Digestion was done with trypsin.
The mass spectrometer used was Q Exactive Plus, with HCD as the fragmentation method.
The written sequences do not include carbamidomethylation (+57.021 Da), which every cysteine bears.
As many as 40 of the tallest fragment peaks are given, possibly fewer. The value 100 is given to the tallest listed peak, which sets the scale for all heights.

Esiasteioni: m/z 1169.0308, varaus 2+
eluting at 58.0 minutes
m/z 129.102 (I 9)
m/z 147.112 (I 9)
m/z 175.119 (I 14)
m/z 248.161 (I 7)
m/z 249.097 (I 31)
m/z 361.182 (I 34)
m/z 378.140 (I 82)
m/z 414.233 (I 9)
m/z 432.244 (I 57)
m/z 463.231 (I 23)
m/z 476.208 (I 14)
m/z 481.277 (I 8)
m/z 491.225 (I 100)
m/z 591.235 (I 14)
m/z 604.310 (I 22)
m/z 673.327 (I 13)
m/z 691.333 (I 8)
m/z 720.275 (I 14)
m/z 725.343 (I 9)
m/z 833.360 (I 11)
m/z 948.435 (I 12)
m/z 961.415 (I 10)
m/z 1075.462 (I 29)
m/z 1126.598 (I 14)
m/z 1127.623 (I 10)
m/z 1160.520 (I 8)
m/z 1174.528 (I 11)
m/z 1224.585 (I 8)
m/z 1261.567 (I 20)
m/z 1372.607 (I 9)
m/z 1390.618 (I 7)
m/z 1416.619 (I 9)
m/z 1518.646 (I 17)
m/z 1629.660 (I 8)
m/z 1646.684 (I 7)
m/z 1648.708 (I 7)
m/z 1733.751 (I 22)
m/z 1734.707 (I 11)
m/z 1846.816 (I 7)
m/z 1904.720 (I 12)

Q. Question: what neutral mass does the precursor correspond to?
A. The value is 2336.047 Da, the product of (m/z − 1.00728) and 2.

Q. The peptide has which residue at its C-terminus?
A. Arginine, written R.

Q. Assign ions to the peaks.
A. {"y1": 175.119, "y3": 361.182, "y4": 476.208, "y5": 591.235, "y6": 720.275, "y7": 833.360, "y8": 961.415, "y9": 1075.462, "y10": 1174.528, "y11": 1261.567, "y13": 1518.646, "y15": 1733.751, "y16": 1846.816, "b2": 249.097, "b3": 378.140, "b4": 491.225, "b5": 604.310, "b6": 691.333, "b8": 948.435, "y12-NH3": 1372.607, "b6-H2O": 673.327, "a4": 463.231, "parent-NH3 2+": 1160.520}

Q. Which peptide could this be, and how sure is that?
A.
1. (-17.03)-QHELLSQEQSVNQLEDDGER 99%

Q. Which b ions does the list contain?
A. b2, b3, b4, b5, b6 and b8.